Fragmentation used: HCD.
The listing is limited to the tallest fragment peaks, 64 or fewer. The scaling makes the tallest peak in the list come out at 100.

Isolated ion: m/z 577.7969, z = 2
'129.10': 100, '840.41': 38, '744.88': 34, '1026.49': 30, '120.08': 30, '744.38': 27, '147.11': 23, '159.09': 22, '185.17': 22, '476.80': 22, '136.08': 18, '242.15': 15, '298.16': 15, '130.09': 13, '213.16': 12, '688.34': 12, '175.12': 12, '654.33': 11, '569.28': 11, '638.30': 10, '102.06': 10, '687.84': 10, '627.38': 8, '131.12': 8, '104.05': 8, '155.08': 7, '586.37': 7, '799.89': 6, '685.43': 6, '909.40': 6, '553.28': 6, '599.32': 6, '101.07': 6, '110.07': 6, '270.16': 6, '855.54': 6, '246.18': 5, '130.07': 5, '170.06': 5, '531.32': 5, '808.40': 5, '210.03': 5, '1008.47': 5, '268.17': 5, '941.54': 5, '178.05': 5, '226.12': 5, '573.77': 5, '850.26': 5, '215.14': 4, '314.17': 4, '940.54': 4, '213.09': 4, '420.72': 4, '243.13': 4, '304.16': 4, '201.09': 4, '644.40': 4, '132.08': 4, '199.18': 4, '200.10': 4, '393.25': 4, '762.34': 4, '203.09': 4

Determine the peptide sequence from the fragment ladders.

Taking the precursor at m/z 577.7969 with its charge of 2+, we get a neutral mass of 1153.579 Da.

y ions read from the C-terminal end; the starting point is water plus a proton (19.018):
y1 147.11: +128.09 = K
y2 246.18: +99.07 = V
y3 393.25: +147.07 = F
y4 553.28: +160.03 = C(+57.02)
y5 654.33: +101.05 = T
y6 840.41: +186.08 = W
y7 1026.49: +186.08 = W
Interval from the last y ion to the full peptide (MH+): 128.10 = K

From the N-terminus, the b series, with one proton (1.007) as its origin:
b(n) 762.34: +761.33 = a gap that this step does not resolve
b(n) 909.40: +147.06 = F
b(n) 1008.47: +99.07 = V
From the final b ion to the whole peptide (MH+ minus water): 128.11 = K

This spectrum was matched to KWWTC(cam)FVK, which has a computed mass of 1153.574 Da.

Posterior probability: 0.99
Annotation: imm. F = 120.08; y1-H2O = 129.10; y1-NH3 = 130.09; y1 = 147.11; imm. W = 159.09; y2 = 246.18; b2-NH3 = 298.16; y3 = 393.25; y4 = 553.28; precursor-NH3(2+) = 569.28; y5 = 654.33; b5 = 762.34; y6 = 840.41; b6 = 909.40; b7 = 1008.47; y7 = 1026.49